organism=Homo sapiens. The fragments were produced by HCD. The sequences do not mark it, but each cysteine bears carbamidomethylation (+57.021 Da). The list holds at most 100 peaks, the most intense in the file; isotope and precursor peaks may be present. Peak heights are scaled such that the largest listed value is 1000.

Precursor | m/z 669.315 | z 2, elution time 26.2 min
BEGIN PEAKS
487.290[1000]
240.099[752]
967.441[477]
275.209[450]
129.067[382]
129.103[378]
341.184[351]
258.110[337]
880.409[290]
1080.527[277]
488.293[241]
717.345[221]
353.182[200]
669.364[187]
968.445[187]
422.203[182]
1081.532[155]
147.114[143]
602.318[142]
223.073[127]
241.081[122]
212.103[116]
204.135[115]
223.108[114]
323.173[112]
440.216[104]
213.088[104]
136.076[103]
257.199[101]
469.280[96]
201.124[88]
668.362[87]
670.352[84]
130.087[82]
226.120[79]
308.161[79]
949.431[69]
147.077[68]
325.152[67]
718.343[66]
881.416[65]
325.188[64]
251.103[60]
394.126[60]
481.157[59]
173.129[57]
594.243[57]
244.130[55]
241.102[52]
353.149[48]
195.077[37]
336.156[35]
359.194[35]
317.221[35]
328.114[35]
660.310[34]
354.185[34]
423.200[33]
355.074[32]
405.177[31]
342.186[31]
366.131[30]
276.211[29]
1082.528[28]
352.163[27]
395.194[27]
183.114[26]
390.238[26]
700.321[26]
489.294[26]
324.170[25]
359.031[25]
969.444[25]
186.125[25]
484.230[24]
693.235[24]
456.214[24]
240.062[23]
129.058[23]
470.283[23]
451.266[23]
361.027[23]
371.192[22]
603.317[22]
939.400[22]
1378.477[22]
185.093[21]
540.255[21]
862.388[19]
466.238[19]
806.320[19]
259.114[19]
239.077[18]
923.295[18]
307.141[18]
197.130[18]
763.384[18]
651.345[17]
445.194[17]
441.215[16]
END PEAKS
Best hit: EQLSYDDPDKK (0.99)
Modified residues: none | Intensity explained: 74% | Protein: Intraflagellar transport protein 70B (IFT70B, Q8N4P2) | Position in protein: 529-539 | Order not fixed by the main ion series: E1-Q2
Fragment matches: y1+ (147.114), y2+ (275.209), y3+ (390.238), y4+ (487.290), y5+ (602.318), y6+ (717.345), y7+ (880.409), y8+ (967.441), y9+ (1080.527), b2+ (258.110), b3+ (371.192), y1-H2O+ (129.103), y1-NH3+ (130.087), y2-H2O+ (257.199), y4-H2O+ (469.280), y6-NH3+ (700.321), y8-H2O+ (949.431), b2-H2O+ (240.099), b2-NH3+ (241.081), b3-H2O+ (353.182), b4-H2O+ (440.216), precursor-H2O++ (660.310), int(LS-CO) (173.129), int(LS-H2O) (183.114), int(DP-CO) (185.093), int(LS) (201.124), int(DP) (213.088), int(SY-CO) (223.108), int(DK) (244.130), int(SY) (251.103), int(DDP) (328.114), int(PDK) (341.184), int(SYD) (366.131), int(YDD) (394.126), int(DPDK) (456.214), int(SYDD) (481.157), imm. Y (136.076), b2-H2O+ iso1 (241.102), b2+ iso1 (259.114), y2+ iso1 (276.211), int(PDK) iso1 (342.186), b3-H2O+ iso1 (354.185), b4-H2O+ iso1 (441.215), y4-H2O+ iso1 (470.283), y4+ iso1 (488.293), y4+ iso2 (489.294), y5+ iso1 (603.317), y6+ iso1 (718.343), y7+ iso1 (881.416), y8+ iso1 (968.445), y8+ iso2 (969.444), y9+ iso1 (1081.532), y9+ iso2 (1082.528)